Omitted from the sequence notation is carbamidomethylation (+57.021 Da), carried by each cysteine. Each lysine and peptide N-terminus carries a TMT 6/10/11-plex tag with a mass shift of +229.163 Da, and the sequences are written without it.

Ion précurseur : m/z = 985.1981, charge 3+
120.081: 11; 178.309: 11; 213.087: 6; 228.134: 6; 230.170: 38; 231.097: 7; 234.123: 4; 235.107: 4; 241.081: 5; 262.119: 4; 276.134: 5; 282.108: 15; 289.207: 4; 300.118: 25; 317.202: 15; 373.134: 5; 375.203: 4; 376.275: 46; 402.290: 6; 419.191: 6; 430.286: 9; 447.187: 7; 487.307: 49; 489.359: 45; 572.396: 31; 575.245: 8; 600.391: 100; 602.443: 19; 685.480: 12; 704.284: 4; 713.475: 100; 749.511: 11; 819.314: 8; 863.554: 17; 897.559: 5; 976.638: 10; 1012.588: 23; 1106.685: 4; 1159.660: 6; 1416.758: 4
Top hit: SIGLLPSDFQEDSETEINFLLK [near certain, 99%]
Molecular formula: C128[13C]8H215N27[15N]2O43
Theoretical neutral mass: 2952.5738 Da
Precursor error: -0.4 ppm
Explained intensity: 94%
Bonds covered: 15 of 21
Protein's organism: Mus musculus
Observed mass: 2952.572 Da
Order not fixed by the main ion series: P6-S7, Q10-E11, D12-E16
Interpreted peaks: 376.28 is y1, 489.36 is y2, 602.44 is y3, 749.51 is y4, 863.55 is y5, 976.64 is y6, 317.20 is b1, 430.29 is b2, 487.31 is b3, 600.39 is b4, 713.48 is b5, 897.56 is b7, 1012.59 is b8, 1159.66 is b9, 1416.76 is b11, 289.21 is a1, 402.29 is a2, 572.40 is a4, 685.48 is a5, 213.09 is internal-ET-H2O, 228.13 is internal-IN, 231.10 is internal-ET, 234.12 is internal-NF-CO, 262.12 is internal-NF, 276.13 is internal-FQ, 282.11 is internal-PSD-H2O, 300.12 is internal-PSD, 373.13 is internal-QED, 375.20 is internal-INF, 447.19 is internal-PSDF, 575.25 is internal-PSDFQ, 704.28 is internal-PSDFQE, 120.08 is immonium F, 230.17 is tag ion

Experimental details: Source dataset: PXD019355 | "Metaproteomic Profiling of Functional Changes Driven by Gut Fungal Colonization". Sampled organism(s): Mus musculus. Conditions of this sample: material: jejunal tissue. The protease used was trypsin. Fragmentation: HCD; instrument: Orbitrap Fusion Lumos.